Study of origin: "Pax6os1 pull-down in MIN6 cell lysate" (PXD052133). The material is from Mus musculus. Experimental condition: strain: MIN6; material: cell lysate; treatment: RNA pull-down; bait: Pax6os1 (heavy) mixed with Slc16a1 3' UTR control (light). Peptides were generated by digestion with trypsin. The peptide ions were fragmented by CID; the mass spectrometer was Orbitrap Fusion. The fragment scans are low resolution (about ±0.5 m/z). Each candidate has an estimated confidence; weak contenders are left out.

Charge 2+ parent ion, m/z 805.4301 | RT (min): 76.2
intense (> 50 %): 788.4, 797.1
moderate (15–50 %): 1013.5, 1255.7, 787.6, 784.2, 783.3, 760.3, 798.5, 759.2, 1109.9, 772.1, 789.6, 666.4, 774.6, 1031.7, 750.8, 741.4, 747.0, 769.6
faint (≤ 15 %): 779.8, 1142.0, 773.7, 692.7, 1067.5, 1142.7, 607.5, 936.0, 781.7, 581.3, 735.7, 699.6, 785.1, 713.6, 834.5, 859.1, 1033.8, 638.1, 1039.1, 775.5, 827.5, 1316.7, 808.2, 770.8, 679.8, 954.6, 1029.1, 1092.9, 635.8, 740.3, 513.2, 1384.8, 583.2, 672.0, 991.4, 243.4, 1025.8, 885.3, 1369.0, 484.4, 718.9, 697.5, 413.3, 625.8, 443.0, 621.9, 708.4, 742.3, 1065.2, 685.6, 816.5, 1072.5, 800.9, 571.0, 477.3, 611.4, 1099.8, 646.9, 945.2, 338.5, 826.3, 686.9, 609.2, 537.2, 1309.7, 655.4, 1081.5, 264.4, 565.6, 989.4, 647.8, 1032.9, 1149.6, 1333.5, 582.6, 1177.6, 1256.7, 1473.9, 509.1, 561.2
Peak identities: {"y9": 1013.5, "y11": 1255.7, "y7": 798.5, "b6-H2O": 666.4, "y13 2+": 741.4, "b12": 1384.8, "y5": 583.2, "y11 M+1": 1256.7}
Best candidate: QLLLESQSQLDEAK(+8), firm, 99%
Modifications: a heavy SILAC label on K14; Calculated monoisotopic mass: 1608.8450 Da; Mass error: +0.4 ppm; Intensity explained: 11%; Bond coverage: 6 of 13; Source protein: Ribosome-binding protein 1 (Rrbp1, Q99PL5); Residues: 1427-1440; Organism: Mus musculus; Neutral mass: 1608.846 Da